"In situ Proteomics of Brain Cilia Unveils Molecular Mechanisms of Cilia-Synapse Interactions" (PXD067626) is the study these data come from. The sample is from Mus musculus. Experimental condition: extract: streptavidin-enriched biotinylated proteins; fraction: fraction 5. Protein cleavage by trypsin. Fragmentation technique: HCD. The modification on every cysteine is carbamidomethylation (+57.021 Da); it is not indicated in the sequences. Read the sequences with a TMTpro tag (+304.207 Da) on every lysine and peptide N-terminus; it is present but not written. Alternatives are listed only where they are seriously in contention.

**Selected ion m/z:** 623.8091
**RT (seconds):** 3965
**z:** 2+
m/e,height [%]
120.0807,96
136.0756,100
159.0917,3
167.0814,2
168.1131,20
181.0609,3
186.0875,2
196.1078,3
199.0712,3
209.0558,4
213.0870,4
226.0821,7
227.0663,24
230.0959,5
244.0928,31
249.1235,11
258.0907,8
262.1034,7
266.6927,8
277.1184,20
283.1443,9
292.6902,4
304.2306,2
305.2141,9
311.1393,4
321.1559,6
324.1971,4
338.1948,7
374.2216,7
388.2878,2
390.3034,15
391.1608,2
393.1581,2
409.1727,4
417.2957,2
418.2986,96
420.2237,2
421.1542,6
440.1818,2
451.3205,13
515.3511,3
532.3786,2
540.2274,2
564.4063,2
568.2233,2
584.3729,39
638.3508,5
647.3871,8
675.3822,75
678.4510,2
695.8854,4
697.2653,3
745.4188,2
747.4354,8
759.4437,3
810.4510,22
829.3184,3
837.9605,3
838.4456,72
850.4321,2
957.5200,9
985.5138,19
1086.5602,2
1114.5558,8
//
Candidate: LPCYFEN - 0.95
Modified residues: only the fixed ones
Molecular formula: C51[13C]7H84N10[15N]2O16S
Calculated mass: 1245.6025 Da
Precursor error: +1.0 ppm
Share of listed intensity explained: 76%
Protein match: NmrA-like family domain-containing protein 1 (Nmral1, Q8K2T1)
Organism: Mus musculus
Measured neutral mass: 1245.604 Da
Residues the ladder does not order: none
Peak assignments:
120.0807 → immonium F
136.0756 → immonium Y
230.0959 → internal PC-CO
244.0928 → y2-H2O
249.1235 → internal FE-CO
258.0907 → internal PC
262.1034 → y2
277.1184 → internal FE
283.1443 → internal YF-CO
305.2141 → intact tag
311.1393 → internal YF
390.3034 → a1
391.1608 → y3-H2O
409.1727 → y3
418.2986 → b1
421.1542 → internal PCY
440.1818 → internal YFE
515.3511 → b2
568.2233 → internal PCYF
647.3871 → a3
675.3822 → b3
697.2653 → internal PCYFE
810.4510 → a4
829.3184 → y6
838.4456 → b4
957.5200 → a5
985.5138 → b5
1086.5602 → a6
1114.5558 → b6